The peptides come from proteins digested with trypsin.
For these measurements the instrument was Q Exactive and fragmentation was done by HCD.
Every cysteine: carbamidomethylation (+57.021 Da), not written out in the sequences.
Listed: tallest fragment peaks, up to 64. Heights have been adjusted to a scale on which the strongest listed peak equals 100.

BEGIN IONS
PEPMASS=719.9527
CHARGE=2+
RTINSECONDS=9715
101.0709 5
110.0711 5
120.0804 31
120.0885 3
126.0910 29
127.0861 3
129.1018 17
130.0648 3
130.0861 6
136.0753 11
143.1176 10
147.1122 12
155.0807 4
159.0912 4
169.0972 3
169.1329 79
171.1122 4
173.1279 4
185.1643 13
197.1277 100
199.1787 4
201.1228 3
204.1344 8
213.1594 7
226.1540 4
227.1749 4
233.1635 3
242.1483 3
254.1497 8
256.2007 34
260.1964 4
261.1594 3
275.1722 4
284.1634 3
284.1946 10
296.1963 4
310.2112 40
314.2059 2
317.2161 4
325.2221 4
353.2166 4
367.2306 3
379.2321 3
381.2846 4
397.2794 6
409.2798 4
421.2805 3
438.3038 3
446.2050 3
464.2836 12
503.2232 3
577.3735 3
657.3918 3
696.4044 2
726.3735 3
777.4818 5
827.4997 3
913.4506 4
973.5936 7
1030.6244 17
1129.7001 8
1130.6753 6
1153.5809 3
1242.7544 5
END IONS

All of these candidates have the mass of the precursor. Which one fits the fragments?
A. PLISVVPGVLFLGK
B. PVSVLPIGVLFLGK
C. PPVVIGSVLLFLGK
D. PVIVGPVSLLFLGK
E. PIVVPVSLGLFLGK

The answer is D. Matches (b and y ions) = 6 for A, 8 for B, 5 for C, 12 for D and 9 for E.

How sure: 0.99
Fragment annotation: immonium F 120.0804; GP-CO internal 127.0861; y1-H2O 129.1018; y1-NH3 130.0861; LG-CO internal 143.1176; y1 147.1122; GP internal 155.0807; a2 169.1329; LG internal 171.1122; SL-CO internal 173.1279; VI-CO internal 185.1643; b2 197.1277; LL-CO internal 199.1787; SL internal 201.1228; y2 204.1344; VI internal 213.1594; LL internal 227.1749; LF-CO internal 233.1635; VGP internal 254.1497; LF internal 261.1594; SLL-H2O internal 296.1963; b3 310.2112; SLL internal 314.2059; y3 317.2161; VGPV internal 353.2166; IVGP internal 367.2306; a4 381.2846; b4 409.2798; y4 464.2836; y5 577.3735; PVSLLF internal 657.3918; y7 777.4818; y9 973.5936; y10 1030.6244; y11 1129.7001